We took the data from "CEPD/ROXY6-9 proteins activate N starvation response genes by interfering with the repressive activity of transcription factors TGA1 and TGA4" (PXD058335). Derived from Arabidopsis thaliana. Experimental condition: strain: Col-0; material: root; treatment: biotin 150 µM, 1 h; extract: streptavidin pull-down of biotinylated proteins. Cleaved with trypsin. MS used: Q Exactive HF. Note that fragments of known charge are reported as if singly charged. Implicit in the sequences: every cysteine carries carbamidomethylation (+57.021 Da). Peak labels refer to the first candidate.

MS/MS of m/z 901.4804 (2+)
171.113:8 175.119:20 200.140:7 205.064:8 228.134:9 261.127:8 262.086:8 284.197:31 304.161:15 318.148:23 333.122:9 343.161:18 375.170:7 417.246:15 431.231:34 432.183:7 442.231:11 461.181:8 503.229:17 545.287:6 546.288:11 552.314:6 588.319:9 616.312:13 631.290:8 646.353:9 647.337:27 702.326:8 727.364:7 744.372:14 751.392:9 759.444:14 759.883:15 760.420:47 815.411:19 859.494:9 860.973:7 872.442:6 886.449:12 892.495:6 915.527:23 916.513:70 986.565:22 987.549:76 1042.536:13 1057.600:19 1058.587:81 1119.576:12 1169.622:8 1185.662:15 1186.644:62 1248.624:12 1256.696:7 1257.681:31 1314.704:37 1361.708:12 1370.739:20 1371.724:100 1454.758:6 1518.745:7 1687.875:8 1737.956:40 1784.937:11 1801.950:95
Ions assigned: 175.119 y1 +R | 304.161 y2 +E | 417.246 y3 +I | 546.288 y4 +Q[+0.9840] | 647.337 y5 +T | 760.420 y6 +L | 859.494 y7 +V | 916.513 y8 +G | 987.549 y9 +A | 1058.587 y10 +A | 1186.644 y11 +Q | 1257.681 y12 +A | 1314.704 y13 +G | 1371.724 y14 +G | 759.883 y15^2+ +M[+15.9949] | 171.113 b2 +IG | 284.197 b3 +I | 431.231 b4 +M[+15.9949] | 616.312 b7 +GGA | 744.372 b8 +Q | 815.411 b9 +A | 886.449 b10 +A | 1042.536 b12 +GV | 1169.622 y11-NH3 | 1454.758 y15-CH4SO | 552.314 b7-CH4SO | 588.319 a7 | 1801.950 precursor | 205.064 internal-M[+15.9949]G | 228.134 internal-AGV | 261.127 internal-IM[+15.9949] | 262.086 internal-M[+15.9949]GG | 318.148 internal-GIM[+15.9949] | 333.122 internal-M[+15.9949]GGA | 375.170 internal-GIM[+15.9949]G
Proposed peptide: IGIM[+15.9949]GGAQAAGVLTQ[+0.9840]IER
Conf.: firm
Mods: oxidation on M4 and deamidation on Q15 | Theoretical neutral mass: 1800.9404 Da | Error: +3.3 ppm | Backbone bonds with an ion: 16 of 17 | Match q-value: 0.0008 | Precursor neutral mass: 1800.946 Da | Order taken from the database: I1-G2